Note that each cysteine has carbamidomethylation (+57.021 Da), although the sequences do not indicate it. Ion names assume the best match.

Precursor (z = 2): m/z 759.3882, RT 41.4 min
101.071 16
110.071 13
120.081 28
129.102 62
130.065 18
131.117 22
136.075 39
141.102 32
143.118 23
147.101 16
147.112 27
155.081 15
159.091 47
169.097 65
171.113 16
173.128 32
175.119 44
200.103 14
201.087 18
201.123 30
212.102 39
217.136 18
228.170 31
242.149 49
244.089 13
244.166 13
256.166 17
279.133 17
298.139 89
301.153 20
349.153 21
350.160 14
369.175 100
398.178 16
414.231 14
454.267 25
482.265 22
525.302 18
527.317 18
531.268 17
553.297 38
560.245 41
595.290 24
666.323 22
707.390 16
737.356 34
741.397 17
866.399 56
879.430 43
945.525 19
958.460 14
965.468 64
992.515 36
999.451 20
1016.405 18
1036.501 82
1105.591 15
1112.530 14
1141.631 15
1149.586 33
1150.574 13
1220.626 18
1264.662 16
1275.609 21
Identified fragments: y1 at 175.119, y6 at 666.323, y7 at 737.356, y8 at 866.399, y9 at 965.468, y10 at 1036.501, y11 at 1149.586, y12 at 1220.626, b2 at 169.097, b3 at 298.139, b4 at 369.175, b6 at 553.297, a2 at 141.102, a6 at 525.302, internal-AV-28 at 143.118, internal-AV at 171.113, internal-AAG at 200.103, internal-AE at 201.087, internal-ALA at 256.166, immonium F at 120.081
Top hit: PAEALAVEAAGEFSR
Probability: 0.90
Mods: none | Formula: C66H104N18O23 | Precursor neutral mass: 1516.762 Da | Order taken from the database: P1-A2, A10-S14

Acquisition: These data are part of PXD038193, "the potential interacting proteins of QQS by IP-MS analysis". Derived from Arabidopsis thaliana. Experimental condition: material: anthers; time: flower stage 12-15; genotype: QQS overexpression (35S:QQS-GFP); extract: anti-GFP immunoprecipitation. The peptides result from digestion with trypsin. These are HCD spectra acquired on LTQ.